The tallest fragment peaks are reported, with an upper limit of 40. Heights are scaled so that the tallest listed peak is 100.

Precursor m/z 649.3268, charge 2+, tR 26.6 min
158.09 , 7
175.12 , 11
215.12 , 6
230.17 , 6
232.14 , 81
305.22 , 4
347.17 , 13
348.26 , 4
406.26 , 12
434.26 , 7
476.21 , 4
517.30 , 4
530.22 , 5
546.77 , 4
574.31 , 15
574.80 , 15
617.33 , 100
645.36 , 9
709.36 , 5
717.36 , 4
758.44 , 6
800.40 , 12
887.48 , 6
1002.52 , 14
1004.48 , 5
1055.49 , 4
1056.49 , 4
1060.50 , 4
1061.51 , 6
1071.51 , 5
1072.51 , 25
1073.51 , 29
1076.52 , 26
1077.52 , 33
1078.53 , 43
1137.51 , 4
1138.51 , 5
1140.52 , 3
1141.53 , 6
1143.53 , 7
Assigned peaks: y1 +R at 175.12; y2 +G at 232.14; y3 +D at 347.17; y4 +E at 476.21; y6 +QL at 717.36; b1 +[TMTpro]-E at 434.26; b3 +M[Oxidation]Q at 709.36; y1-17 at 158.09; y2-17 at 215.12; y7-64 at 800.40; b2-64 at 517.30; b3-64 at 645.36; b4-64 at 758.44; b5-64 at 887.48; b6-64 at 1002.52; a1 at 406.26; p-64^2 at 617.33; whole tag at 305.22
Suggested sequence: [TMTpro]-EM[Oxidation]QLEDGR (prob. 0.99)
Mods: a TMTpro tag on the N-terminus and oxidation on M2; Calculated mass: 1296.6305 Da; Mass error: +6.6 ppm; Explained intensity: 54%; Cleavages seen: 7 of 7; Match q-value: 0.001; Protein: von Willebrand factor A domain-containing protein 8 (Vwa8, Q8CC88); Taxon: Mus musculus

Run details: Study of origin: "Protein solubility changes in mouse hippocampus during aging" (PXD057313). The specimen is from Mus musculus. Sample conditions: run type: fraction series; material: hippocampus; fraction: 20. The enzyme used for digestion was trypsin. The measurements used Orbitrap Exploris 480 as the mass spectrometer and HCD for fragmentation.